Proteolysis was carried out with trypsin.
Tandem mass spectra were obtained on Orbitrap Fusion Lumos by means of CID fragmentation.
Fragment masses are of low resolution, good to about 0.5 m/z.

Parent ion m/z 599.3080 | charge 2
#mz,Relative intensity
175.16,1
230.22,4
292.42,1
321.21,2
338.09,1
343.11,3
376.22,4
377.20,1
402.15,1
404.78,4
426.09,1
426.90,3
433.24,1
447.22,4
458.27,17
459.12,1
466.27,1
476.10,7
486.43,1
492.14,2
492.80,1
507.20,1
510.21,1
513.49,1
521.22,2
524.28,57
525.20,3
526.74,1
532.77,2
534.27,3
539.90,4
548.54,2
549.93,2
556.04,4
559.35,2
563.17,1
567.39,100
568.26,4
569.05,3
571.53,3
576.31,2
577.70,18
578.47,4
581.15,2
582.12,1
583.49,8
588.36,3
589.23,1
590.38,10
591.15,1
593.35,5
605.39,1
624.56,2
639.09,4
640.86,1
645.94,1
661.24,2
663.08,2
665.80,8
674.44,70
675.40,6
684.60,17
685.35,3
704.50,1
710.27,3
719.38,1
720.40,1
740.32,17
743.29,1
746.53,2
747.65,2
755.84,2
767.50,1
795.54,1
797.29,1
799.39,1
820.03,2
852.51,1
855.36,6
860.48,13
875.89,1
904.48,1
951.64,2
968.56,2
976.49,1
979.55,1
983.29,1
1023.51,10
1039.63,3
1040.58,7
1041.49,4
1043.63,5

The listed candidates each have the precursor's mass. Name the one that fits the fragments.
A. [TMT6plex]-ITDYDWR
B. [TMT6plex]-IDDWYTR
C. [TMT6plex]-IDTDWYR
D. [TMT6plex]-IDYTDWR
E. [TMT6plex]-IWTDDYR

C ([TMT6plex]-IDTDWYR). Matches among the b and y ions: 8 for A, 6 for B, 12 for C, 8 for D and 7 for E.

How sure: 99%
Ions assigned: b4 = 674.44 | y3 = 524.28 | b2 = 458.27 | y5 = 740.32 | b5 = 860.48 | b6 = 1023.51 | parent-H2O 2+ = 590.38 | b4 13C = 675.40 | y6 = 855.36 | y3 13C = 525.20 | b1 = 343.11 | y2-NH3 = 321.21 | b3 = 559.35 | b2 13C = 459.12